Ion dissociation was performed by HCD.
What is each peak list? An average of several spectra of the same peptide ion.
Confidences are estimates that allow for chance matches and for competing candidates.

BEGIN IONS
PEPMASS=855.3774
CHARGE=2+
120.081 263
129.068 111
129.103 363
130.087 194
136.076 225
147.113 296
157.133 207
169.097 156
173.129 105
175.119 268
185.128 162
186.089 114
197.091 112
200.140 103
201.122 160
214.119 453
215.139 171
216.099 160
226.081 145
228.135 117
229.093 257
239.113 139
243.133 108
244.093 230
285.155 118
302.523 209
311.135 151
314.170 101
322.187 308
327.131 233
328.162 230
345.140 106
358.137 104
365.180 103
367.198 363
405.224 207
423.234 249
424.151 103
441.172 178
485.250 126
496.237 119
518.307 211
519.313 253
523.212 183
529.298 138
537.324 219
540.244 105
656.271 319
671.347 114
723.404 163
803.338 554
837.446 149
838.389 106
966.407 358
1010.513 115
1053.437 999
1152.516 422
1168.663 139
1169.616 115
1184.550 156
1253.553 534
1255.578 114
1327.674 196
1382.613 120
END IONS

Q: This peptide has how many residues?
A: 14 residues long.

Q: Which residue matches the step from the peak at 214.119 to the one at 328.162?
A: Difference 114.043, in line with asparagine (N) (residue mass 114.043).

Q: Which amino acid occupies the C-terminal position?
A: Lysine, symbol K.

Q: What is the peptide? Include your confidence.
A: {"VNNETVSYFC(+57.02)EGYK": "very high"}

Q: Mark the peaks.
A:
y8: 1053.437
y6: 803.338
y10: 1253.553
b2: 214.119
y1-H2O: 129.103
y3: 367.198
y7: 966.407
y5: 656.271
y1: 147.113
immonium F: 120.081
int NN: 229.093
int NET-H2O: 327.131
int NE: 244.093
b3: 328.162
immonium Y: 136.076
y1-NH3: 130.087
int TV: 201.122
int NE-CO: 216.099
b3-NH3: 311.135
int NE-H2O: 226.081
y4: 496.237
b2-NH3: 197.091
int NET: 345.140
int TV-CO: 173.129
b5-H2O: 540.244
int NNE: 358.137

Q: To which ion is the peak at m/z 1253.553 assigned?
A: Ion: y10. m/z: 1253.553. Corresponds to the last 10 residues (TVSYFCEGYK), charge 1+.